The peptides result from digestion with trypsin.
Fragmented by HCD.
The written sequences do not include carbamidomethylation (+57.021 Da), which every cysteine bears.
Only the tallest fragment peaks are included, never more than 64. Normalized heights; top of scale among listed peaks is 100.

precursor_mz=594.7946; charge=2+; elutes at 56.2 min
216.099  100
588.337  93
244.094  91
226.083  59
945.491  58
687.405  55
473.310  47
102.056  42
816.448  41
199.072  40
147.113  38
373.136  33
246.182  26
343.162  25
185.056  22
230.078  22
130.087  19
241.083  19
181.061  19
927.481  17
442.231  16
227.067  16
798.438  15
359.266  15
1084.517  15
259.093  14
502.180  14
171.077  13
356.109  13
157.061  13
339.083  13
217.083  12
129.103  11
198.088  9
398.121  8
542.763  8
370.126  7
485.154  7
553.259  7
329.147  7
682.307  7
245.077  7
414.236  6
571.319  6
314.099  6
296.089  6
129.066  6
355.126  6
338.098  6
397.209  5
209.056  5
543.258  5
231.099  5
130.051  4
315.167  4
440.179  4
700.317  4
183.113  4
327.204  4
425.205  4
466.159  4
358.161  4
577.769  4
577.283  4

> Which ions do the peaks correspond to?
102.056: imm(E) | 129.103: y1-18 | 130.087: y1-17 | 147.113: y1 | 216.099: a2 | 226.083: b2-18 | 227.067: b2-17 | 230.078: int(N[Deamidated]N) | 231.099: int(EE-28) | 241.083: int(EE-18) | 244.094: b2 | 246.182: y2 | 259.093: int(EE) | 327.204: int(NLV) | 329.147: int(VN[Deamidated]N) | 343.162: int(N[Deamidated]NL) | 355.126: b3-18 | 356.109: b3-17 | 358.161: int(EEV) | 359.266: y3 | 373.136: b3 | 442.231: int(VN[Deamidated]NL) | 473.310: y4 | 485.154: b4-17 | 502.180: b4 | 588.337: y5 | 687.405: y6 | 798.438: y7-18 | 816.448: y7 | 927.481: y8-18 | 945.491: y8

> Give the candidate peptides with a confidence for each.
NEEEVN[Deamidated]NLVK (prob. 90%); NEEEVNN[Deamidated]LVK (prob. 10%)